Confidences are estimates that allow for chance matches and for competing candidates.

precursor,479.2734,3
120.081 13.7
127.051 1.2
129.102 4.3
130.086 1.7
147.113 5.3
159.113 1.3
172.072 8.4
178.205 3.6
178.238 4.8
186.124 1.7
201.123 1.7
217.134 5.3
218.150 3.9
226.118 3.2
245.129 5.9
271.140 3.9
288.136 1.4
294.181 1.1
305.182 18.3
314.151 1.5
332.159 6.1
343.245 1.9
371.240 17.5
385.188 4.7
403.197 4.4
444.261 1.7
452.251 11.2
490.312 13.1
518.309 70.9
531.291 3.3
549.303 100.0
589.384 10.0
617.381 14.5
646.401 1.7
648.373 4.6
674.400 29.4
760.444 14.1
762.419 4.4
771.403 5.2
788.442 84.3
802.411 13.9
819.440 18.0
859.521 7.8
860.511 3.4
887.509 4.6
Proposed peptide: RTLFVGNVPFSAK (confidence 99%)
Chemical formula: C67H106N18O17
Error: +0.0 ppm
Explained intensity: 94%
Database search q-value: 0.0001
Precursor neutral mass: 1434.798 Da
Peak labels: 147.113 is y1; 218.150 is y2; 305.182 is y3; 452.251 is y4; 549.303 is y5; 648.373 is y6; 762.419 is y7; 819.440 is y8; 371.240 is b3; 186.124 is b3^2+; 518.309 is b4; 617.381 is b5; 674.400 is b6; 788.442 is b7; 887.509 is b8; 444.261 is b8^2+; 129.102 is y1-H2O; 130.086 is y1-NH3; 201.123 is y2-NH3; 531.291 is y5-H2O; 802.411 is y8-NH3; 343.245 is a3; 490.312 is a4; 589.384 is a5; 646.401 is a6; 760.444 is a7; 859.521 is a8; 172.072 is internal GN; 217.134 is internal PF-CO; 245.129 is internal PF; 271.140 is internal VGN; 314.151 is internal PFS-H2O; 332.159 is internal PFS; 403.197 is internal PFSA; 120.081 is imm. F

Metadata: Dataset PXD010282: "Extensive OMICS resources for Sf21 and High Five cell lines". Organisms in this study: Spodoptera frugiperda and Trichoplusia ni. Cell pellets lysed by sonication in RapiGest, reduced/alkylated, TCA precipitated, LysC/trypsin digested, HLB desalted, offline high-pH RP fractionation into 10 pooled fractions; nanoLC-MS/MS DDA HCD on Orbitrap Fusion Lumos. Conditions of this sample: strain: High Five; material: cells; extract: tryptic peptides, high pH reversed-phase prefractionated; method: MaxQuant Andromeda peak list, HCD FTMS. The proteins were cleaved with trypsin. These are deconvoluted peaks, so an ion of higher charge, the precursor included, can appear at its 1+ m/z.